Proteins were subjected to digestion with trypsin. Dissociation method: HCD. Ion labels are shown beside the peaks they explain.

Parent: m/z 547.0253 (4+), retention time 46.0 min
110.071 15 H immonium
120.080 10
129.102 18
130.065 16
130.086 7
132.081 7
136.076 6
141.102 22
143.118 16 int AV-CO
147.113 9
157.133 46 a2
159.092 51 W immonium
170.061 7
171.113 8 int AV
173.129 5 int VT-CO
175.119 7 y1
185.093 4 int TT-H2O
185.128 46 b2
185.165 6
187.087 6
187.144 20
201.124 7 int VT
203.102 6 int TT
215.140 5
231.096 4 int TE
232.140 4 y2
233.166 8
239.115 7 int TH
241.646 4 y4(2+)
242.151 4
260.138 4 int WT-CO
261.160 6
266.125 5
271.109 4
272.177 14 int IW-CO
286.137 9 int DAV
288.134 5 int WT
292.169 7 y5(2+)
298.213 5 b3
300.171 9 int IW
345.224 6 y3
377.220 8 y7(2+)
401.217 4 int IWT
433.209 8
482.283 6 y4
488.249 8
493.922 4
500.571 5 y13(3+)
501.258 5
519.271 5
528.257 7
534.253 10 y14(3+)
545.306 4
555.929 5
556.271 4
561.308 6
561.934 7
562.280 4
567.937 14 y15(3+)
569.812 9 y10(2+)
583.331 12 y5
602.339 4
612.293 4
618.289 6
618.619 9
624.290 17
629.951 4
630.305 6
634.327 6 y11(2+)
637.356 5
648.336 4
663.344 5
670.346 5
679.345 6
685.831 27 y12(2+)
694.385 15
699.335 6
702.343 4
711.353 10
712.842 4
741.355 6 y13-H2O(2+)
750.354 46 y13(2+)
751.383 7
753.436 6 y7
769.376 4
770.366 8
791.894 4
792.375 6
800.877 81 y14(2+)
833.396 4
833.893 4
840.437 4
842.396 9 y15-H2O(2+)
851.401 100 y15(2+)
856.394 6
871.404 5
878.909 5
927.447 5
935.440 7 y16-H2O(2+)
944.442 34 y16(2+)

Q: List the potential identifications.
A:
* IAIWTTECENRDAVTHIGR	99%